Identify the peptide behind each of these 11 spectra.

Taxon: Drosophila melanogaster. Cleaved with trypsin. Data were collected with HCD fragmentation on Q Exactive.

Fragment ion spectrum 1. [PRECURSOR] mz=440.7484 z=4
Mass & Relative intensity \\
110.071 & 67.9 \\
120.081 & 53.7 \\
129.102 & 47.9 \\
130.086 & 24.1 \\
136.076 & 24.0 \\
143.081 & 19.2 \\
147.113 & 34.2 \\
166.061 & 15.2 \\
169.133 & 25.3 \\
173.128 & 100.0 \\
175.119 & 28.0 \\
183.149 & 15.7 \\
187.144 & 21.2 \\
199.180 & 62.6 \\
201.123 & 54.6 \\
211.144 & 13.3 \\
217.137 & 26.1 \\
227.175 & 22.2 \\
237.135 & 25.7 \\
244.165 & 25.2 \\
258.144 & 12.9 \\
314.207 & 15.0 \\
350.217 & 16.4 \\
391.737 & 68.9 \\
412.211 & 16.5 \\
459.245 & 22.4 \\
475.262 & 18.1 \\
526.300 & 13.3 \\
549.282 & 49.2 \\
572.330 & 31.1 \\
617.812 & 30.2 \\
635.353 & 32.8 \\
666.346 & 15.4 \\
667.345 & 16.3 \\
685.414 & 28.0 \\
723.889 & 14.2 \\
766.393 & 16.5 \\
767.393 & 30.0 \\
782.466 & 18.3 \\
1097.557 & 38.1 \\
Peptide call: LSLLVHPDRVPEEQK
ID confidence: very likely, 90%
Explained intensity: 44%; Measured neutral mass: 1758.964 Da; Order not fixed by the main ion series: L1-S2, P7-Q14
Peak labels:
147.113,y1
1097.557,y9
549.282,y9^2
617.812,y10^2
412.211,y10^3
667.345,y11^2
723.889,y12^2
201.123,b2
314.207,b3
129.102,y1-18
130.086,y1-17
258.144,y2-17
173.128,a2
350.217,LVH internal
110.071,immonium H

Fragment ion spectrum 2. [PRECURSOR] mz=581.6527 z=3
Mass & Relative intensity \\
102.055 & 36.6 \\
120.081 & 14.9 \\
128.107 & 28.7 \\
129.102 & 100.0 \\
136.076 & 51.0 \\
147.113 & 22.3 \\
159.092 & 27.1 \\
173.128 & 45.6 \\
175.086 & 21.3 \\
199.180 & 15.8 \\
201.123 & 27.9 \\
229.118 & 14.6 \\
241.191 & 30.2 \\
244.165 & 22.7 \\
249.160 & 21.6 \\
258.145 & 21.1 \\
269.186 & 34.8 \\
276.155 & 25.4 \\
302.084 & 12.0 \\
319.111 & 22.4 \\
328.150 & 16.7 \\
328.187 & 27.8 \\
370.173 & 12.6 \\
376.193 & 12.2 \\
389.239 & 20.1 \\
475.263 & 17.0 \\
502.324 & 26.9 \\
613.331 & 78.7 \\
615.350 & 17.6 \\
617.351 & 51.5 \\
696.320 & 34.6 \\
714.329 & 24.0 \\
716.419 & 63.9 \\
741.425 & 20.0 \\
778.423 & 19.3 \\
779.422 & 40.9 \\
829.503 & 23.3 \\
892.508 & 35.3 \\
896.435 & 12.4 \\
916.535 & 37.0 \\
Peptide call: EEKPTEISLVDLIEK
ID confidence: near certain, 99%
Explained intensity: 46%; Measured neutral mass: 1741.936 Da; Order not fixed by the main ion series: E1-E6
Peak labels:
147.113,y1
276.155,y2
389.239,y3
502.324,y4
617.351,y5
716.419,y6
829.503,y7
916.535,y8
714.329,b6
129.102,y1-18
258.145,y2-18
696.320,b6-18
896.435,b8-18
102.055,a1
328.150,PTE internal
328.187,LVD internal

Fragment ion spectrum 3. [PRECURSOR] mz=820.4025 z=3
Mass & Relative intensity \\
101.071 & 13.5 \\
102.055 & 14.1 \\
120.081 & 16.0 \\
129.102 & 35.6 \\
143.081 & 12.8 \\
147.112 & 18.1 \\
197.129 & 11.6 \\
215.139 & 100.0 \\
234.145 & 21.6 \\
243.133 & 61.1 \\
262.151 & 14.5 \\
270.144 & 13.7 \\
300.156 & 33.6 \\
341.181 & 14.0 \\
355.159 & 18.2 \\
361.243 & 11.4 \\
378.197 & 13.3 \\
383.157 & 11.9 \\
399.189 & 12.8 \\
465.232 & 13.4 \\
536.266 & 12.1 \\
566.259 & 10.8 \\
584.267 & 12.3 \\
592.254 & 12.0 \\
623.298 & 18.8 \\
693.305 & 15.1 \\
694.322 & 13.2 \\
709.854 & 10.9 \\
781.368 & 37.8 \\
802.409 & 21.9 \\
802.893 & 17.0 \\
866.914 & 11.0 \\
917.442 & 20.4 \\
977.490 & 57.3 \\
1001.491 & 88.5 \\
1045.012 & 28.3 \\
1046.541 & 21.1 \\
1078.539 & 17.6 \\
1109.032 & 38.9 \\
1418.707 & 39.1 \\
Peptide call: LEGASPATEGGAPDKTPVSASASSGSK
ID confidence: near certain, 99%
Explained intensity: 77%; Measured neutral mass: 2458.186 Da; Order not fixed by the main ion series: L1-E2, P6-A7, E9-A12, P13-K15, P17-V18, S19-A20, S24-G25
Peak labels:
147.112,y1
234.145,y2
378.197,y4
465.232,y5
536.266,y6
623.298,y7
781.368,y9
977.490,y11
1078.539,y12
1418.707,y15
709.854,y15^2
866.914,y19^2
917.442,y20^2
1001.491,y22^2
1045.012,y23^2
1109.032,y25^2
243.133,b2
300.156,b3
129.102,y1-18
215.139,a2
197.129,PV internal
270.144,PAT internal
341.181,PDK internal
399.189,PATE internal
102.055,immonium E

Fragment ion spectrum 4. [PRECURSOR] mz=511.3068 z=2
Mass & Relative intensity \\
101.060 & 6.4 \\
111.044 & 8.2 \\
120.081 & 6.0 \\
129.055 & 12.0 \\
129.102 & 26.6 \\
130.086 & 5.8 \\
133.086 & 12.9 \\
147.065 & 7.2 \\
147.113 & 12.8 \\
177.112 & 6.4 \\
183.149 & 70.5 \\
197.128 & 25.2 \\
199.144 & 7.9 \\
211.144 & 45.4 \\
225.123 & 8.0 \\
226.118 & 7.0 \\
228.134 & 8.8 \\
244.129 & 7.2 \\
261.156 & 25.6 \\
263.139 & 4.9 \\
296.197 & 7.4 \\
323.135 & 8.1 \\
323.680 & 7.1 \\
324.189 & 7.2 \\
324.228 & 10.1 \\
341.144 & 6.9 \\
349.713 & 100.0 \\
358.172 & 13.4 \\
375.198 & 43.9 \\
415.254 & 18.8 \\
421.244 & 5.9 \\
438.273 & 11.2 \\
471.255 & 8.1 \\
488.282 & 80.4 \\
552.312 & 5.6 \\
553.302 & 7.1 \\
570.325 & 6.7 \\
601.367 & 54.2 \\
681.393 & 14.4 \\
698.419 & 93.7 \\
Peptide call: (-17.03)-QIVPLLNNK
ID confidence: near certain, 99%
Explained intensity: 84%; Measured neutral mass: 1020.599 Da; Order not fixed by the main ion series: Q1-I2
Peak labels:
147.113,y1
261.156,y2
375.198,y3
488.282,y4
601.367,y5
698.419,y6
349.713,y6^2
225.123,b2
324.189,b3
421.244,b4
129.102,y1-18
130.086,y1-17
244.129,y2-17
358.172,y3-17
471.255,y4-17
681.393,y6-17
197.128,a2
296.197,a3
183.149,PL-28 internal
211.144,PL internal
228.134,LN internal
324.228,PLL internal
438.273,PLLN internal
552.312,PLLNN internal

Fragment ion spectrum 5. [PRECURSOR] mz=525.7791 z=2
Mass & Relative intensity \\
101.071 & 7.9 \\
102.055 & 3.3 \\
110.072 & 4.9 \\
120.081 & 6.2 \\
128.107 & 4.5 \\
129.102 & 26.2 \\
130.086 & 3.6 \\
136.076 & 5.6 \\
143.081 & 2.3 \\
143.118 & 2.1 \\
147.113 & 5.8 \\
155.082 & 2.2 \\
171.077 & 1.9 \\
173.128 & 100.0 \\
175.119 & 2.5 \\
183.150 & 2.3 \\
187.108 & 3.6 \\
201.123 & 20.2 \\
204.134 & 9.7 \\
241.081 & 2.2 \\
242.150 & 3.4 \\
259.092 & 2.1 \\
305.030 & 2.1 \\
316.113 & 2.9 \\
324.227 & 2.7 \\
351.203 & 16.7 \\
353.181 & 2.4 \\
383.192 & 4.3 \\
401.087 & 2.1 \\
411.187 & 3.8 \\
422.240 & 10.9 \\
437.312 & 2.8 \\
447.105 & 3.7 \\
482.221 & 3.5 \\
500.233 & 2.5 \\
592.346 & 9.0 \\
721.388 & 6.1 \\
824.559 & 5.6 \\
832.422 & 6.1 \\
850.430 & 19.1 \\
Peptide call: TVEEGLAFGK
ID confidence: near certain, 99%
Explained intensity: 78%; Measured neutral mass: 1049.544 Da; Order not fixed by the main ion series: T1-V2, G5-L6
Peak labels:
147.113,y1
204.134,y2
351.203,y3
422.240,y4
592.346,y6
721.388,y7
850.430,y8
201.123,b2
129.102,y1-18
130.086,y1-17
187.108,y2-17
832.422,y8-18
173.128,a2
241.081,EE-18 internal
242.150,GLA internal
259.092,EE internal
316.113,EEG internal
102.055,immonium E
120.081,immonium F

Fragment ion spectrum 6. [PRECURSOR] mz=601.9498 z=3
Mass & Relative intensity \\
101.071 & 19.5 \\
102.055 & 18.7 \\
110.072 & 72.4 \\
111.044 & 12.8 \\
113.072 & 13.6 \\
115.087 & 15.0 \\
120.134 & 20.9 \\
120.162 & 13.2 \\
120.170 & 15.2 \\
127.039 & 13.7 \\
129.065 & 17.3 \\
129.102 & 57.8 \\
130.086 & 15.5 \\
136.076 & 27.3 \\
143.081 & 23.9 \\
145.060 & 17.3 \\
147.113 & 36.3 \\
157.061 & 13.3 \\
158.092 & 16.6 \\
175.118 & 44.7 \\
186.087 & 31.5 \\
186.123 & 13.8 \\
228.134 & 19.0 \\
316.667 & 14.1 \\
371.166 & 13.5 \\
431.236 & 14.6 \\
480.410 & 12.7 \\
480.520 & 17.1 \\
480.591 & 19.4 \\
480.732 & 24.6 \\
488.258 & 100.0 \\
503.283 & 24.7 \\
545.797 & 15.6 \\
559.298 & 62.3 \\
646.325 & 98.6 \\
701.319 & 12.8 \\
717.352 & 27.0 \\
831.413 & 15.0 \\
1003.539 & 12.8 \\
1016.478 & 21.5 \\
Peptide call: GSSSAGAGGGVGGANASAGGAGAR
ID confidence: very likely, 90%
Explained intensity: 43%; Measured neutral mass: 1802.828 Da; Order not fixed by the main ion series: G1-S2, S3-V11, G12-A14, G20-A23
Peak labels:
175.118,y1
431.236,y5
488.258,y6
559.298,y7
646.325,y8
717.352,y9
831.413,y10
1016.478,y13
145.060,b2
158.092,y1-17
186.087,GAG internal

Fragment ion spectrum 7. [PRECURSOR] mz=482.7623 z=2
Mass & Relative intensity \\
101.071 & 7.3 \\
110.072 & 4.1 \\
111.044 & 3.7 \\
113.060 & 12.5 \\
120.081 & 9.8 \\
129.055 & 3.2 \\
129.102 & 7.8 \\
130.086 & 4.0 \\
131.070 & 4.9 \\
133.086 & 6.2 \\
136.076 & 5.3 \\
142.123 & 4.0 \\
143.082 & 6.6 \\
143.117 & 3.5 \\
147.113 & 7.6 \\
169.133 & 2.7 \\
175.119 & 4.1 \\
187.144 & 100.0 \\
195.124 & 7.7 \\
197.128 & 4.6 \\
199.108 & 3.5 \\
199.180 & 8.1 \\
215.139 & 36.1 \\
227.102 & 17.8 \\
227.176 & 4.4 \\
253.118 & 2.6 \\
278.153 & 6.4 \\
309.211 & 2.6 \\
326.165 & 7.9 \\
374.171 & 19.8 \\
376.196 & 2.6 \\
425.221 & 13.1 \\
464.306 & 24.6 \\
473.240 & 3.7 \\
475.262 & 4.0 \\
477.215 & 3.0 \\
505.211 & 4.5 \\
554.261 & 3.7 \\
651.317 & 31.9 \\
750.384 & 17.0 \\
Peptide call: TIVPEFMK
ID confidence: near certain, 99%
Explained intensity: 70%; Measured neutral mass: 963.510 Da; Order not fixed by the main ion series: T1-I2
Peak labels:
147.113,y1
278.153,y2
425.221,y3
554.261,y4
651.317,y5
326.165,y5^2
750.384,y6
215.139,b2
129.102,y1-18
130.086,y1-17
197.128,b2-18
187.144,a2
199.108,PE-28 internal
227.102,PE internal
374.171,PEF internal
473.240,VPEF internal
505.211,PEFM internal
120.081,immonium F

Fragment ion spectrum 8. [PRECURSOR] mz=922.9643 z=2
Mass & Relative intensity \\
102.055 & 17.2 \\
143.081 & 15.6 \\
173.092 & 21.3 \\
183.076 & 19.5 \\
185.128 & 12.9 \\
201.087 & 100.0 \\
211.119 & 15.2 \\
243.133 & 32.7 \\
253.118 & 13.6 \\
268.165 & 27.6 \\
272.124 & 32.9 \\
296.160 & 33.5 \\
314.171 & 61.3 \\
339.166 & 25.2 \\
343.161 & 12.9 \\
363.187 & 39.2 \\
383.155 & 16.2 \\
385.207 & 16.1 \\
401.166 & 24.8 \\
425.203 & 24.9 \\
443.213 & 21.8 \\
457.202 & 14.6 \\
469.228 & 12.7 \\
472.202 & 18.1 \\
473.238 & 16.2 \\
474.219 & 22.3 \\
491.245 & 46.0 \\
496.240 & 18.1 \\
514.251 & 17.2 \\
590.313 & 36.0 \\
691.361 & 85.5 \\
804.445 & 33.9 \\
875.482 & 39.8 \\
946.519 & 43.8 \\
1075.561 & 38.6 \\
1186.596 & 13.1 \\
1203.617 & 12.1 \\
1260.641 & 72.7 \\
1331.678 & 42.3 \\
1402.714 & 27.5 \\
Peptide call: EAIEAAGQEAAITVQSEK
ID confidence: near certain, 99%
Explained intensity: 85%; Measured neutral mass: 1843.914 Da; Order not fixed by the main ion series: E1-A2, S16-K18
Peak labels:
363.187,y3
491.245,y4
590.313,y5
691.361,y6
804.445,y7
875.482,y8
946.519,y9
1075.561,y10
1203.617,y11
1260.641,y12
1331.678,y13
1402.714,y14
201.087,b2
314.171,b3
443.213,b4
514.251,b5
473.238,y4-18
474.219,y4-17
1186.596,y11-17
183.076,b2-18
296.160,b3-18
425.203,b4-18
496.240,b5-18
102.055,a1
173.092,a2
143.081,AA internal
185.128,AI internal
243.133,IE internal
272.124,EAA internal
385.207,AIEA internal

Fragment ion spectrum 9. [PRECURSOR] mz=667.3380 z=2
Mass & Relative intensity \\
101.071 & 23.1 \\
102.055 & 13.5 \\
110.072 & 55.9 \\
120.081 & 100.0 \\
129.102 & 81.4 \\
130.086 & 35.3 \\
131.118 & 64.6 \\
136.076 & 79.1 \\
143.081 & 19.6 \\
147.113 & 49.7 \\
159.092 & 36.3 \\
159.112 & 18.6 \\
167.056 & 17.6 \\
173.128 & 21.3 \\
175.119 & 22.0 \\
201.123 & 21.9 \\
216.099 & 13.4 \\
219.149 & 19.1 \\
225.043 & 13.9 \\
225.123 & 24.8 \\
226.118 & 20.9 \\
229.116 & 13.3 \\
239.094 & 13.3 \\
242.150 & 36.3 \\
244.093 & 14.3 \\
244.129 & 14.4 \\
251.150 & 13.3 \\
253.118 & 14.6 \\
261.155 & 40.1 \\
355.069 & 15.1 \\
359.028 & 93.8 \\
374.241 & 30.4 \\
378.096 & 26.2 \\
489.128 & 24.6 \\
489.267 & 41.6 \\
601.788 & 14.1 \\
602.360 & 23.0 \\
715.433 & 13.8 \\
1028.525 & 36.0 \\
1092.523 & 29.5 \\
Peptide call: IQDDM(+15.99)LLDLNK
ID confidence: near certain, 99%
Explained intensity: 39%; Measured neutral mass: 1332.661 Da; Order not fixed by the main ion series: I1-Q2, D3-M5
Peak labels:
147.113,y1
261.155,y2
374.241,y3
489.267,y4
715.433,y6
1092.523,y9
242.150,b2
129.102,y1-18
130.086,y1-17
244.129,y2-17
1028.525,y9-64
601.788,y10-18^2
225.123,b2-17
378.096,DDM(+15.99) internal
101.071,immonium Q

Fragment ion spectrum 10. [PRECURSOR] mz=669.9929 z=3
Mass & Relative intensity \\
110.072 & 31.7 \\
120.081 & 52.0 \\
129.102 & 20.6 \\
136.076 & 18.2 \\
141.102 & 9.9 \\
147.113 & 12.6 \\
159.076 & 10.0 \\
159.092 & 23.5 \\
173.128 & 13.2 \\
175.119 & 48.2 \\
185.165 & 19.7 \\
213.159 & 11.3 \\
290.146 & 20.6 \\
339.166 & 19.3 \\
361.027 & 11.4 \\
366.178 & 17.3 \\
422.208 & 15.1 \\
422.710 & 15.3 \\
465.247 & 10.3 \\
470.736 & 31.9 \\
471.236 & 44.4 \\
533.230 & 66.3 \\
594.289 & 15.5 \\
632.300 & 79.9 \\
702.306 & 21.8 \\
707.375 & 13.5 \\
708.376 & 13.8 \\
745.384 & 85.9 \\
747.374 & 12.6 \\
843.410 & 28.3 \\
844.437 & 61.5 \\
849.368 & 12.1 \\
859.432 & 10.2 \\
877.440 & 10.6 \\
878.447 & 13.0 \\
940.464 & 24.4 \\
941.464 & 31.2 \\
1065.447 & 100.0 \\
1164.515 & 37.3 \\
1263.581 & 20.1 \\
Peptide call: SAEREEFTDVVIVNEDR
ID confidence: near certain, 99%
Explained intensity: 53%; Measured neutral mass: 2006.957 Da; Order not fixed by the main ion series: S1-A2, E3-E6, T8-D9, N14-E15
Peak labels:
175.119,y1
290.146,y2
533.230,y4
632.300,y5
745.384,y6
159.076,b2
702.306,b6
849.368,b7
1065.447,b9
1164.515,b10
1263.581,b11
185.165,VI-28 internal
213.159,VI internal
120.081,immonium F

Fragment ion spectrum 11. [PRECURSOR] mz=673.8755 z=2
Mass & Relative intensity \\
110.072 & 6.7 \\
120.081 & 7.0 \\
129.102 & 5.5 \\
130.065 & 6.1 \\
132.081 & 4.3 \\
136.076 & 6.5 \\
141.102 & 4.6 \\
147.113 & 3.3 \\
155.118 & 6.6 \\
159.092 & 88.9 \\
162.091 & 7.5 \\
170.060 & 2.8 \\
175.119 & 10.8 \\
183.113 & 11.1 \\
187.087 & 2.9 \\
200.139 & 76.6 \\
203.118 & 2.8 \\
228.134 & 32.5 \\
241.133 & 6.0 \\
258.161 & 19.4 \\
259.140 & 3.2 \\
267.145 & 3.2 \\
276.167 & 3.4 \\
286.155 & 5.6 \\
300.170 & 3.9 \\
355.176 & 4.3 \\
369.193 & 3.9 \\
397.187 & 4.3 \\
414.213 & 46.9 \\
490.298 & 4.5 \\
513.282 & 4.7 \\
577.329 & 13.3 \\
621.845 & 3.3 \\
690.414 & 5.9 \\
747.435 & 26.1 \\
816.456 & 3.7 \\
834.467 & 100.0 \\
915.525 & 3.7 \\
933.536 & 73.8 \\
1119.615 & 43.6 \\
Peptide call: NLWVSGLSTLTR
ID confidence: near certain, 99%
Explained intensity: 85%; Measured neutral mass: 1345.736 Da; Order not fixed by the main ion series: N1-L2, T9-L10
Peak labels:
175.119,y1
276.167,y2
490.298,y4
577.329,y5
690.414,y6
747.435,y7
834.467,y8
933.536,y9
1119.615,y10
228.134,b2
414.213,b3
513.282,b4
259.140,y2-17
816.456,y8-18
915.525,y9-18
397.187,b3-17
200.139,a2
258.161,WV-28 internal
286.155,WV internal
300.170,LW internal
159.092,immonium W